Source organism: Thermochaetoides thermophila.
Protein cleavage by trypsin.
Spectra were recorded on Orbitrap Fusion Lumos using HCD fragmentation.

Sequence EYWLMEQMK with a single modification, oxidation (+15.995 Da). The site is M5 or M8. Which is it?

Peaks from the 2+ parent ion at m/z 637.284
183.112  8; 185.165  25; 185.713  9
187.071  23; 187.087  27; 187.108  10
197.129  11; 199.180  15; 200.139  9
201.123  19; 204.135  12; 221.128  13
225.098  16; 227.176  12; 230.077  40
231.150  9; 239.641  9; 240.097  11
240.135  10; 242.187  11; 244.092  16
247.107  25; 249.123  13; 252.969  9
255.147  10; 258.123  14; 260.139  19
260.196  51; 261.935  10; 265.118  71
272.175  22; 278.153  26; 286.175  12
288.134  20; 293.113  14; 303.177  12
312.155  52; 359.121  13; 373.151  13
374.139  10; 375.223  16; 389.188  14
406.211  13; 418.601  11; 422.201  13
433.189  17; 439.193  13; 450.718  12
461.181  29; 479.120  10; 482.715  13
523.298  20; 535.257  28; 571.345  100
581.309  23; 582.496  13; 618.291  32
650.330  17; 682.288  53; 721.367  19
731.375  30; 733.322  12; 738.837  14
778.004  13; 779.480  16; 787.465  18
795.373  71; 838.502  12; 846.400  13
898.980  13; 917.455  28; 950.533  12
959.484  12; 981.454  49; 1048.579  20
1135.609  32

y2 at 278.153, y3 at 406.211 and y4 at 535.257 can be explained by M5 but not by M8. With the modification at M5, the peptide reads EYWLM(+15.99)EQMK.

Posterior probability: 0.99
Ion assignments:
a2 265.118
y2 278.153
b2 293.113
y3-NH3 389.188
y3 406.211
b3-H2O 461.181
y7-NH3 2+ 482.715
y4 535.257
y5-CH4SO 618.291
y5 682.288
y6-CH4SO 731.375
y6 795.373
y7-CH4SO 917.455
y7 981.454